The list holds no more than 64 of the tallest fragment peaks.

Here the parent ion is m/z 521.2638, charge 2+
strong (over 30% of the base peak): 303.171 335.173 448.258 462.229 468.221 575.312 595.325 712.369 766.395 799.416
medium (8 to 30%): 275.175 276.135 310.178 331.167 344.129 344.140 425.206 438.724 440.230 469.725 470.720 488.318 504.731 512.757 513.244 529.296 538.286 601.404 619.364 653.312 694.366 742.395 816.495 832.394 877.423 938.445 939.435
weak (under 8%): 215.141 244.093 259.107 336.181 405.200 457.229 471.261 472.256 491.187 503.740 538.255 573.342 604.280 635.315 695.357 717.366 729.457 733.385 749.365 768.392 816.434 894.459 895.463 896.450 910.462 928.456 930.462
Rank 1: FQLDLDYK
Estimated confidence: 0.99
Chemical formula: C49H72N10O15
Error: -4.6 ppm
Share of listed intensity explained: 20%
Precursor neutral mass: 1040.513 Da
Residues whose order the peaks leave open: Y7-K8
Labelled peaks: 766.395 (y6), 653.312 (y5), 538.286 (y4), 877.423 (b7-H2O), 438.724 (y7-H2O++), 425.206 (y3), 276.135 (b2), 310.178 (y2), 512.757 (precursor-NH3++), 259.107 (b2-NH3), 749.365 (y6-NH3), 894.459 (y7), 635.315 (y5-H2O)

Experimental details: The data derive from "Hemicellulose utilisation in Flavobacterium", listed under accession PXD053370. The specimen is from Flavobacterium sp. F52. Recorded for this sample: material: whole cells; medium: minimal A medium with glucose. The proteins were cleaved with trypsin. Instrument of acquisition: Orbitrap Fusion.